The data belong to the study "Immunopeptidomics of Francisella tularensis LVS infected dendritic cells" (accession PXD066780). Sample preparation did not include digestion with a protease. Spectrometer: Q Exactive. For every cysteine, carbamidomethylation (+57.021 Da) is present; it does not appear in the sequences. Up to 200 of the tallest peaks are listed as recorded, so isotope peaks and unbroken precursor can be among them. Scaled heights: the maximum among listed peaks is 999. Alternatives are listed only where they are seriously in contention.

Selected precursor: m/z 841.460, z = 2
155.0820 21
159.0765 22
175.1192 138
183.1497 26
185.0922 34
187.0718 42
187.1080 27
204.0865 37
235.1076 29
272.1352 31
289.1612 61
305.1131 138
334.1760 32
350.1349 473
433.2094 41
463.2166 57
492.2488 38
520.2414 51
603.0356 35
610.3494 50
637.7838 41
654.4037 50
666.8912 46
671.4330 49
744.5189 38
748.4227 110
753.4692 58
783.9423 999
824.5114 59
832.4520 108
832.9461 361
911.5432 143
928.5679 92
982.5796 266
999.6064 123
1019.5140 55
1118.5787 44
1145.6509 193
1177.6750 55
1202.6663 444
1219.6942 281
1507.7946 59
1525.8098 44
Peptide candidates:
1. DAYLGYASAVILRNR - 0.90
Modifications: none | Elemental formula: C75H120N22O22 | Matched intensity: 88% | Order not shown by the fragments: S8-V10, I11-R13
Peak identities:
- 159.0765: a2+
- 175.1192: y1+
- 187.0718: b2+
- 235.1076: int. AY
- 272.1352: y2-NH3+
- 289.1612: y2+
- 334.1760: int. YLG
- 350.1349: b3+
- 463.2166: b4+
- 492.2488: a5+
- 520.2414: b5+
- 610.3494: y11++
- 654.4037: y5-NH3+
- 666.8912: y12++
- 671.4330: y5+
- 748.4227: y13++
- 753.4692: y6-NH3+
- 783.9423: y14++
- 824.5114: y7-NH3+
- 832.4520: precursor-H2O++
- 832.9461: precursor-NH3++
- 911.5432: y8-NH3+
- 928.5679: y8+
- 982.5796: y9-NH3+
- 999.6064: y9+
- 1145.6509: y10-NH3+
- 1202.6663: y11-NH3+
- 1219.6942: y11+
- 1507.7946: b14+